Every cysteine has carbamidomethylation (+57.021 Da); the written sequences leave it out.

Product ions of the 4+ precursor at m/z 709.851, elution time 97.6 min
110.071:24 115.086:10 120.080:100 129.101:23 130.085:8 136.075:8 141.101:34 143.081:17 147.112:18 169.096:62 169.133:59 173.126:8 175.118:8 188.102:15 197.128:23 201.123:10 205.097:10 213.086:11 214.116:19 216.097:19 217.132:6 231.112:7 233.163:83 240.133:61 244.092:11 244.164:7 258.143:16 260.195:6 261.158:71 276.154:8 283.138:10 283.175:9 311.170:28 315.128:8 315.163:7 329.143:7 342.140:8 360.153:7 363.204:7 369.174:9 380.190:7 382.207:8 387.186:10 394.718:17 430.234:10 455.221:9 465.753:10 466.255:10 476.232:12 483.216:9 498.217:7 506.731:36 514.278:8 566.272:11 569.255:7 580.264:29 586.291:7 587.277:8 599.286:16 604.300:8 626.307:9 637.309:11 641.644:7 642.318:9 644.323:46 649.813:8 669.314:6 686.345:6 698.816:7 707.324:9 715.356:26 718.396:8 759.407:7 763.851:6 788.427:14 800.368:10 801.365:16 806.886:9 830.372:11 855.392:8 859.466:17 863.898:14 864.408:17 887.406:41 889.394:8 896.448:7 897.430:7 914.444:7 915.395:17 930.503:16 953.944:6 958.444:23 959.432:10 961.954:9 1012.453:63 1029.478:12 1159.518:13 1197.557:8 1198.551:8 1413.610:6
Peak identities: immonium H = 110.071, immonium F = 120.080, y1-H2O+ = 129.101, y1-NH3+ = 130.085, y1+ = 147.112, a2+ = 188.102, b2+ = 216.097, y2+ = 260.195, b4-H2O+ = 342.140, b4+ = 360.153, b5-H2O+ = 455.221, b6-H2O+ = 569.255, b6+ = 587.277, y17+++ = 641.644, b7-NH3+ = 669.314, b7+ = 686.345, y6+ = 759.407, b8+ = 801.365, y14++ = 806.886, y15-NH3++ = 855.392, y15++ = 863.898, b9-H2O+ = 896.448, b25+++ = 897.430, b9+ = 914.444, y17++ = 961.954
Ranking: {"NTGSINVDIPVNSLDTGNEHFTNHLK": "90%"}
Modified residues: none | Matched intensity: 22% | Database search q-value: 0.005

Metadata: Proteins were digested with trypsin. Instrument: Q Exactive (fragmentation by HCD).